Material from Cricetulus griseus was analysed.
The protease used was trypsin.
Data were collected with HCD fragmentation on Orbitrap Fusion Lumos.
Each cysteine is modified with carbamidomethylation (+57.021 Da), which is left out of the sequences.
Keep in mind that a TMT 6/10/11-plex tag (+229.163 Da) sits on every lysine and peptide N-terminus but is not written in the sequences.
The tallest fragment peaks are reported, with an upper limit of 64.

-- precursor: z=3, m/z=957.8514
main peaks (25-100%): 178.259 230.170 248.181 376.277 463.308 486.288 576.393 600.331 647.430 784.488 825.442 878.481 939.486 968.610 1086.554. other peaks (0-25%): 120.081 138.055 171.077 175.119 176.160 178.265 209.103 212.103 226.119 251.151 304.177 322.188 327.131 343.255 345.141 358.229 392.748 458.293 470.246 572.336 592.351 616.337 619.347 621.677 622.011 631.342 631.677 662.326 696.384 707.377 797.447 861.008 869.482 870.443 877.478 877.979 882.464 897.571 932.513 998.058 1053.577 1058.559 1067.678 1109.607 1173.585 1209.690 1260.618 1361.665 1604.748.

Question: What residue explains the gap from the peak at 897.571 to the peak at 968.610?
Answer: The match is alanine (A): gap 71.039, residue mass 71.037.

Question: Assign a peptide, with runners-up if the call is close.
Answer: QQNPQGGFSSTQDTVVALHALSK, 0.99

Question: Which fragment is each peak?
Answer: 376.28 [y1], 463.31 [y2], 576.39 [y3], 647.43 [y4], 784.49 [y5], 392.75 [y5(2+)], 897.57 [y6], 968.61 [y7], 1067.68 [y8], 358.23 [b1], 486.29 [b2], 600.33 [b3], 825.44 [b5], 882.46 [b6], 939.49 [b7], 1086.55 [b8], 1173.59 [b9], 1260.62 [b10], 1361.67 [b11], 1604.75 [b13], 458.29 [a2], 572.34 [a3], 797.45 [a5], 1058.56 [a8], 209.10 [internal-HA], 212.10 [internal-NP], 226.12 [internal-PQ], 251.15 [internal-LH], 322.19 [internal-ALH], 327.13 [internal-TQD-18], 345.14 [internal-TQD], 120.08 [imm. F], 230.17 [cleaved tag]

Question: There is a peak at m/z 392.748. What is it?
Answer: What appears at m/z 392.748 is y5(2+), namely the last 5 residues (HALSK), charge 2+.

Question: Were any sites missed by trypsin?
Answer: None.

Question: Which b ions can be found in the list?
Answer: b1, b2, b3, b5, b6, b7, b8, b9, b10, b11 and b13.

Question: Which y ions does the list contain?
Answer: y1, y2, y3, y4, y5, y6, y7 and y8.